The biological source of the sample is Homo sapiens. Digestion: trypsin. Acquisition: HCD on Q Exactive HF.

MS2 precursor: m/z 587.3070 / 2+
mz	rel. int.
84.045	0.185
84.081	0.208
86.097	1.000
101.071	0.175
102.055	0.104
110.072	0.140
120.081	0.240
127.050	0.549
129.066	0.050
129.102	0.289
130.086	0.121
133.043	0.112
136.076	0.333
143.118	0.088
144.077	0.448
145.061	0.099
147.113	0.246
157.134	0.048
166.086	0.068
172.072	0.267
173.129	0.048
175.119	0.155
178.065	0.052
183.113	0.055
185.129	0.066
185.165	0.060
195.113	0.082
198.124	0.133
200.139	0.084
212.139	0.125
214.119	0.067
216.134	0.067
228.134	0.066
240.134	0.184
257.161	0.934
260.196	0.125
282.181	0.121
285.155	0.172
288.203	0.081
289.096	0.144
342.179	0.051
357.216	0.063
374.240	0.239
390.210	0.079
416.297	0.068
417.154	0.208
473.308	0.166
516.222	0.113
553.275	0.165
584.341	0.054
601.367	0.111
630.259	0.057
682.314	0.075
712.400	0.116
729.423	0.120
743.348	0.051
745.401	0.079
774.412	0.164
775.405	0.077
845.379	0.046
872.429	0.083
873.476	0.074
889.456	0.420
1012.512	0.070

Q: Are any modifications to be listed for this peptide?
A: Yes, namely carbamidomethylation on the N-terminus and carbamidomethylation on C3.

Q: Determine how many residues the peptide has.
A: Residue count: 9.

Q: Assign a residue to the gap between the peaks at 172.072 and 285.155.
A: A residue mass of 113.084, that of leucine or isoleucine (L/I), matches the observed gap of 113.083.

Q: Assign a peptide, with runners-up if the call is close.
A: {"[Carbamidomethyl]-NIC[Carbamidomethyl]QQVNIK": "high"}

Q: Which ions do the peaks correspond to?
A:
ion	m/z
imm. Q-17	84.045
imm. K-17	84.081
imm. L/I	86.097
imm. Q	101.071
y1-18	129.102
y1-17	130.086
imm. C(cam)	133.043
a1	144.077
y1	147.113
b1	172.072
QV-28 internal	200.139
VN internal	214.119
QV internal	228.134
a2	257.161
y2	260.196
b2	285.155
C[Carbamidomethyl]Q internal	289.096
QVN internal	342.179
y3-17	357.216
y3	374.240
C[Carbamidomethyl]QQ internal	417.154
y4	473.308
C[Carbamidomethyl]QQV internal	516.222
y5-17	584.341
y5	601.367
y6-17	712.400
y6	729.423
y7-17	872.429
y7	889.456

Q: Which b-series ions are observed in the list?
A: b1 and b2.